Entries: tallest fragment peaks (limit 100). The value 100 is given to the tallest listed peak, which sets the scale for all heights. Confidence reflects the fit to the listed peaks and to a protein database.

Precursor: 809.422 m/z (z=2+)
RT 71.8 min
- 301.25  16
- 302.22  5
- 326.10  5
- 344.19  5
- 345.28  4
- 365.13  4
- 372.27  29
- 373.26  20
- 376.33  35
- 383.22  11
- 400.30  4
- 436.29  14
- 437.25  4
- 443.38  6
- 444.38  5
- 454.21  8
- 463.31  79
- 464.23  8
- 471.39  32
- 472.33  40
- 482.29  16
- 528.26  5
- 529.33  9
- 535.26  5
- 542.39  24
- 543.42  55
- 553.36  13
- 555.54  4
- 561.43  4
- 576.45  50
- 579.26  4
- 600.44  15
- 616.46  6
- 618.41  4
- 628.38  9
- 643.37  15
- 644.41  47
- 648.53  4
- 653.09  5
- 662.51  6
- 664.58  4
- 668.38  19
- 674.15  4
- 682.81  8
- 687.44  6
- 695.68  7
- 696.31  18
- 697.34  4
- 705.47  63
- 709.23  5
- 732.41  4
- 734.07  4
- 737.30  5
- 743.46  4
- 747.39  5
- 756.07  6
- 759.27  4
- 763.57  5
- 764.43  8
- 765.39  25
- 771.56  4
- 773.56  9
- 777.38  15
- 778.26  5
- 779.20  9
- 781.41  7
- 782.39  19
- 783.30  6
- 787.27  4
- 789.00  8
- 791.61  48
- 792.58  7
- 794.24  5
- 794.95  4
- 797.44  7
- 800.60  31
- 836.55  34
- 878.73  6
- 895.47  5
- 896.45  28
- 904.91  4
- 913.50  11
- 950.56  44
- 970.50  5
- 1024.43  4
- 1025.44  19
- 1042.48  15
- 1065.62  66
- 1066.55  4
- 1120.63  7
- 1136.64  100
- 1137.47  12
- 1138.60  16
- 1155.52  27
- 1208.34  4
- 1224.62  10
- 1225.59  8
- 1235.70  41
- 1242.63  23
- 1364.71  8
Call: GPVEVADNMELSK(tmt)
Probability: 99%
Theoretical neutral mass: 1616.8283 Da; Share of listed intensity explained: 56%; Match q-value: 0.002; Protein: Outer kinetochore KNL1 complex subunit KNL1 (KNL1, Q8NG31); Taxon: Homo sapiens; Precursor neutral mass: 1616.829 Da; Order not fixed by the main ion series: G1-P2
Assigned peaks: 376.33 -> y1, 383.22 -> b4, 463.31 -> y2, 482.29 -> b5, 535.26 -> b6-H2O, 553.36 -> b6, 576.45 -> y3, 618.41 -> y9(2+), 668.38 -> b7, 687.44 -> y4-H2O, 705.47 -> y4, 732.41 -> y11(2+), 764.43 -> b8-H2O, 765.39 -> b8-NH3, 782.39 -> b8, 783.30 -> b8+i, 800.60 -> prec-H2O(2+), 836.55 -> y5, 895.47 -> b9-H2O, 896.45 -> b9-NH3, 913.50 -> b9, 950.56 -> y6, 1024.43 -> b10-H2O, 1025.44 -> b10-NH3, 1042.48 -> b10, 1065.62 -> y7, 1066.55 -> y7+i, 1136.64 -> y8, 1137.47 -> y8+i, 1138.60 -> b11-NH3, 1155.52 -> b11, 1224.62 -> b12-H2O, 1235.70 -> y9, 1242.63 -> b12, 1364.71 -> y10

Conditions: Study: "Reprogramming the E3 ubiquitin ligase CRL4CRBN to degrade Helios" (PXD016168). The sample material stems from Homo sapiens. Recorded for this sample: run type: fraction series; strain: Jurkat; material: cells; health: T-cell acute lymphoblastic leukemia cell line; time: 4 hours; tmt channels: vehicle (DMSO) x3, ALV1 1 µM, ALV2 1 µM; fraction: 10. Digestion: trypsin. Peptides were fragmented with CID and the spectra were recorded on Orbitrap Fusion Lumos. Fragment tolerance: 0.5 m/z.